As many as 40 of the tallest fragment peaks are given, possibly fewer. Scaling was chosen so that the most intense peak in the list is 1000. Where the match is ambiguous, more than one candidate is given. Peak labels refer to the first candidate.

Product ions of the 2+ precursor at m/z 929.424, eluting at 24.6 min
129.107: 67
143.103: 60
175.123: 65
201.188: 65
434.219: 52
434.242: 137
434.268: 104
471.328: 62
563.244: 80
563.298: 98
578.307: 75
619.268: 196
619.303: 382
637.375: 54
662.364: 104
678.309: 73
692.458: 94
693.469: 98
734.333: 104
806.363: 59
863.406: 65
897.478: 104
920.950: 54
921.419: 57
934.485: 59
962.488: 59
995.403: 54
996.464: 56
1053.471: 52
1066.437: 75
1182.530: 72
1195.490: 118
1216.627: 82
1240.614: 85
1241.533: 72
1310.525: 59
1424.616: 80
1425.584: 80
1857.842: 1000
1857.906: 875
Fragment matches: 619.303 y6, 1424.616 y13, 563.298 b2 +[iTRAQ8plex]-EE, 863.406 b5 +NEG, 962.488 b6 +V, 934.485 a6
Proposed sequence: [iTRAQ8plex]-EENEGVYNGSWGGR
Confidence: 0.90
Other contenders: none found
Mods: an iTRAQ 8-plex tag on the N-terminus; Calculated monoisotopic mass: 1856.8596 Da; Share of listed intensity explained: 14%; Cleavages seen: 5 of 13; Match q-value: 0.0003; Protein's organism: Felis catus; Observed mass: 1856.833 Da

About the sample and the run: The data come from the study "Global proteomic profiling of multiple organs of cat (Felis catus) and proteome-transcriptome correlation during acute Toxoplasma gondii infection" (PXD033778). organism=Felis catus. The sample: time: 7 days post-infection. Cleavage enzyme: trypsin. The mass spectrometer was TripleTOF 5600.